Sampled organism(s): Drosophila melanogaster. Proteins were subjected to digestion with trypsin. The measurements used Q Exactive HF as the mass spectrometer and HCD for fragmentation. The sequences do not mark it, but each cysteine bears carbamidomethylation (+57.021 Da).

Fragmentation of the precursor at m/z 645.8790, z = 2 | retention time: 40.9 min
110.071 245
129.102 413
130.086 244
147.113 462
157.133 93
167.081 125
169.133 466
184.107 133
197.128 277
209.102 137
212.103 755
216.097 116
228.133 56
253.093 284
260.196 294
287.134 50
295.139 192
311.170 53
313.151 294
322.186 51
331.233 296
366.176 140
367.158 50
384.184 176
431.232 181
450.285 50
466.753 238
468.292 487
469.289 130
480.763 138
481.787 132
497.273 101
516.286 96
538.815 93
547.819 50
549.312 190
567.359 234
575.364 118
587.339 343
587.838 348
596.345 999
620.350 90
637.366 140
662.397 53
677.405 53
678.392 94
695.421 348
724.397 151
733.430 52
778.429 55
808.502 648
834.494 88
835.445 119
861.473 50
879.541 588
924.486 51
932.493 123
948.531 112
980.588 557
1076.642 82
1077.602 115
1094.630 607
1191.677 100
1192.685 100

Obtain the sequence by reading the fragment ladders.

Precursor: m/z 645.8790; charge: 2+; neutral mass: 1289.743 Da.

The y ions, taken from the C-terminus, build up from water plus a proton (19.018):
y1 147.113: +128.095 = K
y2 260.196: +113.083 = L/I
y3 331.233: +71.037 = A
y4 468.292: +137.059 = H
y5 567.359: +99.067 = V
y6 695.421: +128.062 = Q
y7 808.502: +113.081 = L/I
y8 879.541: +71.039 = A
y9 980.588: +101.047 = T
y10 1094.630: +114.042 = N
y11 1191.677: +97.047 = P
Remainder from the last y ion to MH+: 99.07 = V

Series: b; read from: N-terminus; start: a proton (1.007):
b2 197.128: +196.121 = tentatively P + V, order unknown
b3 311.170: +114.042 = N
b(n) 596.345: +285.175 = unidentified residues
b(n) 724.397: +128.052 = Q

The matched peptide is VPNTALQVHALK, calculated mass 1289.746 Da. These steps cannot tell L from I.

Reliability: 99%
Ion assignments: 110.071 = H immonium | 129.102 = y1-H2O | 130.086 = y1-NH3 | 147.113 = y1 | 169.133 = a2 | 184.107 = internal-PN-CO | 197.128 = b2 | 209.102 = internal-HA | 212.103 = internal-PN | 216.097 = internal-NT | 228.133 = internal-QV | 260.196 = y2 | 287.134 = internal-NTA | 295.139 = internal-PNT-H2O | 311.170 = b3 | 313.151 = internal-PNT | 322.186 = internal-HAL | 331.233 = y3 | 384.184 = internal-PNTA | 450.285 = y4-H2O | 468.292 = y4 | 480.763 = b9^2+ | 481.787 = y9-H2O^2+ | 497.273 = internal-PNTAL | 516.286 = b10^2+ | 538.815 = y10-H2O^2+ | 547.819 = y10^2+ | 567.359 = y5 | 587.339 = y11-H2O^2+ | 587.838 = y11-H2O^2+ M+1 | 596.345 = b6 | 637.366 = parent-NH3^2+ | 678.392 = y6-NH3 | 695.421 = y6 | 724.397 = b7 | 808.502 = y7 | 879.541 = y8 | 980.588 = y9 | 1077.602 = y10-NH3 | 1094.630 = y10 | 1191.677 = y11 | 1192.685 = y11 M+1